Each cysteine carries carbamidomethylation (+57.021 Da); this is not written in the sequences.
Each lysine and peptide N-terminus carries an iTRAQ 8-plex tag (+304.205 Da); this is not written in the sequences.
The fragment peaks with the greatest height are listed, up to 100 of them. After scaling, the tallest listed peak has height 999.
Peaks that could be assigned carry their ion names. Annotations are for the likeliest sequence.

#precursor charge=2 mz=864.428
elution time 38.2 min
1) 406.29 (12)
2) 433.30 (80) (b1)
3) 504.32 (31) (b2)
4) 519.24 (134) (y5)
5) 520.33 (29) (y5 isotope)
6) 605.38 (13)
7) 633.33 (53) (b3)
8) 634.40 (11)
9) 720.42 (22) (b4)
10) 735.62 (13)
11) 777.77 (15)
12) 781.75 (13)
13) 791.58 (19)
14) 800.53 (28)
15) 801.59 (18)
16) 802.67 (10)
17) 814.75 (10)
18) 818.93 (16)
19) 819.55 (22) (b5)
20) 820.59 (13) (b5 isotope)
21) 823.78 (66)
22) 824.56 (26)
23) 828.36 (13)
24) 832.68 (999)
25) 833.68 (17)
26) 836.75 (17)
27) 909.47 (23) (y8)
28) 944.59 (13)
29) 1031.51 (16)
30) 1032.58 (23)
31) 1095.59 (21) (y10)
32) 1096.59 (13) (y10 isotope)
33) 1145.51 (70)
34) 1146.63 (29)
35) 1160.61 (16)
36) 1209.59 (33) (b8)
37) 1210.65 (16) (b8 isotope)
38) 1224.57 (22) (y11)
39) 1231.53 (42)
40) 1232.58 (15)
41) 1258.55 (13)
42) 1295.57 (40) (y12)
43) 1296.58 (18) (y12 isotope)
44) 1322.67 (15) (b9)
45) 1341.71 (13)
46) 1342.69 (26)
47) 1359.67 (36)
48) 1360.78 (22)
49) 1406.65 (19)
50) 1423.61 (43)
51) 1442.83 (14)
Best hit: QAESVM(+15.99)QDLGSSR
Probability correct: 0.99
Modified residues: oxidation on M6
Formula: C62[13C]7H118N21[15N]O27S
Calculated mass: 1726.8463 Da
Share of listed intensity explained: 25%
Bonds covered: 7 of 12
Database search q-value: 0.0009
Source protein: E3 ubiquitin-protein ligase TRIP12 (Trip12, F1LP64)
Location: 1634-1646
Neutral mass: 1726.841 Da

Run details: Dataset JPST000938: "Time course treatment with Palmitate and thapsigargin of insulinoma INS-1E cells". Species: Rattus rattus. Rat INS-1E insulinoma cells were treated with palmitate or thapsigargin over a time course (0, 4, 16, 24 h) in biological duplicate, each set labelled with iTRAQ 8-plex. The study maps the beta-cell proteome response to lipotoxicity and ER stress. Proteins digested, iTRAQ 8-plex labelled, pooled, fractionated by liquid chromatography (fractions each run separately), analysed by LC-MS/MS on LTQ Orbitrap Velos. Experimental condition: material: INS-1E insulinoma cells; strain: INS-1E. Cleavage enzyme: trypsin. Instrument: LTQ Orbitrap Velos; fragmentation: CID. Fragment tolerance: 0.5 m/z.